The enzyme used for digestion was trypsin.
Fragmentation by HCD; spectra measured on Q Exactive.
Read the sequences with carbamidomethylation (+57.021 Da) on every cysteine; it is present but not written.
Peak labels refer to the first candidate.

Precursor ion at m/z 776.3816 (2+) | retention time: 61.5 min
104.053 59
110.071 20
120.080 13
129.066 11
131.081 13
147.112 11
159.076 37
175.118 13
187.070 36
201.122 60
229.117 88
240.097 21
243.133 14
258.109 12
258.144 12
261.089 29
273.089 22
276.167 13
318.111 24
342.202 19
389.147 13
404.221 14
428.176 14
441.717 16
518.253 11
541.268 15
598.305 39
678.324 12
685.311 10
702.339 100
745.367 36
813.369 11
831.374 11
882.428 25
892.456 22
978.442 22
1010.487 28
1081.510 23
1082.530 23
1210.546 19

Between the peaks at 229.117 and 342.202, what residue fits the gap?
Observed difference: 113.085. Matching residue: leucine or isoleucine (L/I). Residue mass: 113.084.

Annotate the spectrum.
110.071 immonium H | 120.080 immonium F | 129.066 AG internal | 175.118 y1 | 201.122 a2 | 229.117 b2 | 240.097 EAG-H2O internal | 243.133 LE internal | 258.109 EAG internal | 276.167 y2 | 342.202 b3 | 404.221 y3 | 441.717 y7 2+ | 541.268 y10 2+ | 598.305 y5 | 745.367 y6 | 882.428 y7 | 1010.487 y9 | 1081.510 y10

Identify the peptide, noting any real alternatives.
DLLEAGAHFGHQTR (99%)

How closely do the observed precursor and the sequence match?
The computed m/z is 776.3868; the error is therefore -6.7 ppm.

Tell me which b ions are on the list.
b2 and b3.

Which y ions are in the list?
y1, y2, y3, y5, y6, y7, y9 and y10.

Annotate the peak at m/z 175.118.
m/z 175.118 is due to y1, that is, the last residue (R), charge 1+.